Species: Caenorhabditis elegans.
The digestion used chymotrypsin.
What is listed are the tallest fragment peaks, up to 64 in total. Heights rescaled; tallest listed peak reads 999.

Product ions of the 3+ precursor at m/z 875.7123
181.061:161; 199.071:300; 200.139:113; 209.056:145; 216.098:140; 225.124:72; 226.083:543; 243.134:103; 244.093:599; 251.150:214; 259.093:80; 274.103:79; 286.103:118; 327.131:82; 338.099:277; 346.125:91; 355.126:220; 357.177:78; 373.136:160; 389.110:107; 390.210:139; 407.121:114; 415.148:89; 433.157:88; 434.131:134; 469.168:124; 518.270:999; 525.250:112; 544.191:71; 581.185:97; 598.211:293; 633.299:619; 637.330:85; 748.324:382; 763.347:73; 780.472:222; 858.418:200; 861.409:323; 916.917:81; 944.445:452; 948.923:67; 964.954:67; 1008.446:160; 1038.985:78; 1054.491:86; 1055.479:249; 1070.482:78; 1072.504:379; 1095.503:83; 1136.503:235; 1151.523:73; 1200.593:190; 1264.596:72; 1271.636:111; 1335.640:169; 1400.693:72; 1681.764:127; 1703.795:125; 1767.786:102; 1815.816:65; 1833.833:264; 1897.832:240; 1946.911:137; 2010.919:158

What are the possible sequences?
ENENELESSEEAKQM[Oxidation]LDDGARSQ
Posterior probability: 0.99

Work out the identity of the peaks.
y5 (518.27), y6 (633.30), b2 (244.09), b2-H2O (226.08), y9-CH4SO (944.45), y7 (748.32), y10-CH4SO (1072.50), y8 (861.41), b5-H2O (598.21), y10 (1136.50), b3-H2O (355.13), y11-CH4SO (1200.59), y12 (1335.64), b3 (373.14), y9 (1008.45), a2 (216.10), y3 (390.21), y16-CH4SO (1703.80), b4-H2O (469.17), int. AK (200.14), y12-CH4SO (1271.64), int. EL (243.13), y16 (1767.79), int. SEE (346.13), int. ESSE (433.16), y17-CH4SO++ (916.92), int. EE (259.09), int. NEL (357.18), int. EL-H2O (225.12), y11 (1264.60), y17++ (948.92)